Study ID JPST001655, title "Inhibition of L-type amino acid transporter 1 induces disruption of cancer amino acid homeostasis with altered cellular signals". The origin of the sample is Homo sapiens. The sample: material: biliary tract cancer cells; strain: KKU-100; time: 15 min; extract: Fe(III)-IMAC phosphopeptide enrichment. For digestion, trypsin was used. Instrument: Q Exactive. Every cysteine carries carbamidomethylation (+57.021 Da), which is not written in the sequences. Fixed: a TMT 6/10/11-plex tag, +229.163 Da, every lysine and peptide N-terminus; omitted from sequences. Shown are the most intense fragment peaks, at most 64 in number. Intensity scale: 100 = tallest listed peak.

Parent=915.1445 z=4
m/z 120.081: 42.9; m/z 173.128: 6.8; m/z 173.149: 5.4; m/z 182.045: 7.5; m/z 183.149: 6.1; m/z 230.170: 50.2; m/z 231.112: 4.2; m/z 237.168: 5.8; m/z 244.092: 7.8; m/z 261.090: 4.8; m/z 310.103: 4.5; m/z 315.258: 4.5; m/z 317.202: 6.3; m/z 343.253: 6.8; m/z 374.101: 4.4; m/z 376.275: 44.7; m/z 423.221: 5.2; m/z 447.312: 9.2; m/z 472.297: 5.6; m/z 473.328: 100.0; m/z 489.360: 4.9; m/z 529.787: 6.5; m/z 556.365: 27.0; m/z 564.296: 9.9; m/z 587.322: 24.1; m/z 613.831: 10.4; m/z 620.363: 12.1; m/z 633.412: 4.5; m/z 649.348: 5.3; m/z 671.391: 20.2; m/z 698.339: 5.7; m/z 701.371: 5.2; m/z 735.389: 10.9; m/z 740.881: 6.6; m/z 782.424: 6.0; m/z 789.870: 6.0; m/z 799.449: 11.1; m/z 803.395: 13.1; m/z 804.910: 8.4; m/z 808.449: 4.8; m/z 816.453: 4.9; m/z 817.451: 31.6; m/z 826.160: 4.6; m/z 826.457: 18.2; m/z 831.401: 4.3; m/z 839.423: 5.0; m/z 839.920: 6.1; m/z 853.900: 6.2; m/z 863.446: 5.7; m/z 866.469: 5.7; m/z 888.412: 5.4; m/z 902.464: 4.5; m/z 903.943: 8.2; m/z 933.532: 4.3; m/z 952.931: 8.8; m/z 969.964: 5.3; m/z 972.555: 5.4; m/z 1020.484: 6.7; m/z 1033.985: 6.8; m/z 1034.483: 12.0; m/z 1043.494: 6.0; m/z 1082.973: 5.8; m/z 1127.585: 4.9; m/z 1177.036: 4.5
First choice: LEDSEVRS[Phospho]VAS[Phospho]NQSEMEFS[Phospho]SLQDM[Oxidation]PK [very low, 35%]; alternatively LEDSEVRS[Phospho]VAS[Phospho]NQS[Phospho]EMEFSSLQDM[Oxidation]PK [very low, 30%]; alternatively LEDSEVRS[Phospho]VAS[Phospho]NQSEMEFSS[Phospho]LQDM[Oxidation]PK [very low, 30%]
Too few site-determining ions to place the modification firmly.
Source protein: Cell cycle and apoptosis regulator protein 2 (CCAR2, Q8N163); Protein positions: 668-693; Protein's organism: Homo sapiens; Precursor neutral mass: 3656.549 Da
Peak annotations, taking the likeliest candidate: y2 = 473.328, whole tag = 230.170, y1 = 376.275, immonium F = 120.081, y3-CH4SO = 556.365, b3 = 587.322, y4-CH4SO = 671.391, b5 = 803.395, y3 = 620.363, y5-CH4SO = 799.449, y4 = 735.389, b9-H3PO4^2 = 613.831, b8-H3PO4^2 = 564.296, internal QD = 244.092, b1 = 343.253, b7^2 = 529.787, b13-H3PO4^2 = 853.900, b12-H3PO4^2 = 789.870, y2^2 = 237.168, b10^2 = 698.339, y5 = 863.446, b2 = 472.297, b10-H3PO4^2 = 649.348, y5-H2O^2 = 423.221, b8-H3PO4 = 1127.585, internal EM = 261.090, b6 = 902.464, a1 = 315.258